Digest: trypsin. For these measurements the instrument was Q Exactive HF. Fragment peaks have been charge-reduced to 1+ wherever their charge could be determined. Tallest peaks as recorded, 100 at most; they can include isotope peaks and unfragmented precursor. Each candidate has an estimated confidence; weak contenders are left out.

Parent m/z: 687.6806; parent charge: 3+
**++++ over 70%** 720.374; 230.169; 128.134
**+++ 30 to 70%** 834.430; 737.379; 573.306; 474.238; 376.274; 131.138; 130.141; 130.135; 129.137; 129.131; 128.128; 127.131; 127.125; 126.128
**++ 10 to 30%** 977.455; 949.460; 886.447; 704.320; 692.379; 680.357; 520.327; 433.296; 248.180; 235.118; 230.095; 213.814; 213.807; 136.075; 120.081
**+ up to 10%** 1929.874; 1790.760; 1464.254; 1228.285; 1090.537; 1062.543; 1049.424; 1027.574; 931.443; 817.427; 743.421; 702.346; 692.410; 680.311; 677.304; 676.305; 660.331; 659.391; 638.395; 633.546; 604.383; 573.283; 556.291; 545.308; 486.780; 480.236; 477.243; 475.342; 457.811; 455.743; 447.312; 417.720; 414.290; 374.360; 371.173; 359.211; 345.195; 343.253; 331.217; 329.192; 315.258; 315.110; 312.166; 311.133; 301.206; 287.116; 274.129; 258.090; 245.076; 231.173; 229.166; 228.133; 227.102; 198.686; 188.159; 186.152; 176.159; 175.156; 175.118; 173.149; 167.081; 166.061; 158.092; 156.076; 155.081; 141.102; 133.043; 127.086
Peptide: (tmt)-EDVFPC(cam)IHPGC(cam)SGK(tmt) [firm]
Chemical formula: C84[13C]8H143N21[15N]2O26S2
Error: -1.2 ppm
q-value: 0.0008
Neutral mass: 2060.020 Da
Interpreted peaks: 120.081 [imm(F)], 126.128 [reporter ion], 127.086 [internal PG-28], 127.125 [reporter ion], 127.131 [reporter ion], 128.128 [reporter ion], 128.134 [reporter ion], 129.131 [reporter ion], 129.137 [reporter ion], 130.135 [reporter ion], 130.141 [reporter ion], 131.138 [reporter ion], 133.043 [imm(C(cam))], 155.081 [internal PG], 230.095 [internal PC(cam)-28], 230.169 [tag ion], 231.173 [tag ion M+1], 235.118 [internal HP], 258.090 [internal PC(cam)], 315.110 [internal PGC(cam)], 331.217 [a1], 359.211 [b1], 371.173 [internal PC(cam)I], 376.274 [y1], 417.720 [y6^2], 433.296 [y2], 474.238 [b2], 477.243 [y7-18^2], 520.327 [y3], 545.308 [a3], 573.306 [b3], 680.357 [y4], 692.379 [a4], 720.374 [b4], 737.379 [y5], 817.427 [b5], 834.430 [y6], 949.460 [a6], 977.455 [b6], 1062.543 [a7], 1090.537 [b7]